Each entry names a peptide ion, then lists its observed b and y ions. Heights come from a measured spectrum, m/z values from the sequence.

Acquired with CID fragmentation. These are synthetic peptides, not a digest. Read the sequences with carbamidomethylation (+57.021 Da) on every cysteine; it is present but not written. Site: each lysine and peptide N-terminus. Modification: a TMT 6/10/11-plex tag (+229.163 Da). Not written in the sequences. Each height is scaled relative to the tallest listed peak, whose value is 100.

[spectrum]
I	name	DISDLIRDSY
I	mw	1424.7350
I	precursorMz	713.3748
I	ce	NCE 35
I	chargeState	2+
mz  INTENSITY  ion
269.1132  1  y2
345.1971  18  b1
383.7083  2  y6^2
458.2812  7  b2
521.8083  19  b7^2
540.2413  5  y4
541.2798  2  y9^2
545.3132  5  b3
579.3218  62  b8^2
622.8378  19  b9^2
653.3253  4  y5
660.3402  100  b4
766.4094  88  y6
773.4243  26  b5
881.4363  4  y7
886.5083  17  b6
968.4683  11  y8
1081.5524  19  y9

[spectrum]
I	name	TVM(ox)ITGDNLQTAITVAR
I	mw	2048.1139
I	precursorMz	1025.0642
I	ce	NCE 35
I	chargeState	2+
mz  INTENSITY  ion
331.2179  13  b1
345.2245  2  y3
430.2863  26  b2
446.2722  13  y4
486.7955  2  y9^2
559.3562  6  y5
577.3217  17  b3
630.3933  12  y6
690.4058  11  b4
731.4410  14  y7
736.9070  4  y14^2
791.4534  10  b5
848.4749  4  b6
859.4996  12  y8
963.5018  45  b7
972.5837  26  y9
1077.5448  4  b8
1086.6266  100  y10
1190.6288  8  b9
1201.6536  8  y11
1258.6750  38  y12
1318.6874  6  b10
1359.7227  46  y13
1419.7351  3  b11
1472.8068  18  y14
1490.7722  3  b12
1603.8563  6  b13
1619.8422  7  y15
1718.9105  4  y16
1875.0095  3  b16

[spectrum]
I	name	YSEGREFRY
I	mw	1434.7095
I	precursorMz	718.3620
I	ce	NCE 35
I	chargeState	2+
mz  INTENSITY  ion
393.2336  3  b1
411.7190  1  b5^2
476.2403  2  b6^2
480.2656  1  b2
485.2507  20  y3
549.7745  1  b7^2
609.3082  12  b3
614.2933  4  y4
627.8251  100  b8^2
666.3297  1  b4
822.4307  4  b5
827.4158  8  y6
951.4733  19  b6
1098.5417  2  b7